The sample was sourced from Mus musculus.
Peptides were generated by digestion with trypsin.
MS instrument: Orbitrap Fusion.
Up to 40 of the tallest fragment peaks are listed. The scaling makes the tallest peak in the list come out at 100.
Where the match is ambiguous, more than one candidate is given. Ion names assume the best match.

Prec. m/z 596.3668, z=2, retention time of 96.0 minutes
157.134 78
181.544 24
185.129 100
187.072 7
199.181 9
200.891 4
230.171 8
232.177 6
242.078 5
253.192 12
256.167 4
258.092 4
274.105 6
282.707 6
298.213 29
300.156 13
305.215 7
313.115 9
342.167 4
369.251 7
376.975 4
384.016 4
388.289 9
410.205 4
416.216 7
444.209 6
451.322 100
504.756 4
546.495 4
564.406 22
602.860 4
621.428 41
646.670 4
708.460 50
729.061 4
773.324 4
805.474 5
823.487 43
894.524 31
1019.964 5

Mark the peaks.
- 451.322: y1
- 564.406: y2
- 621.428: y3
- 708.460: y4
- 823.487: y5
- 894.524: y6
- 185.129: b2
- 298.213: b3
- 369.251: b4
- 805.474: y5-H2O
- 157.134: a2
- 187.072: int. AD
- 274.105: int. ADS
- 300.156: int. IAD
- 305.215: tag ion

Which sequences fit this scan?
ALIADSGLK(tmtpro) (confidence 99%)

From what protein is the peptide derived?
Succinate--CoA ligase [ADP-forming] subunit beta, mitochondrial (Sucla2, Q9Z2I9), residues 418 to 426.

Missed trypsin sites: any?
Zero missed sites.

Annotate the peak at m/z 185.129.
The ion b2 gives the peak at m/z 185.129; it corresponds to the first 2 residues (AL), charge 1+.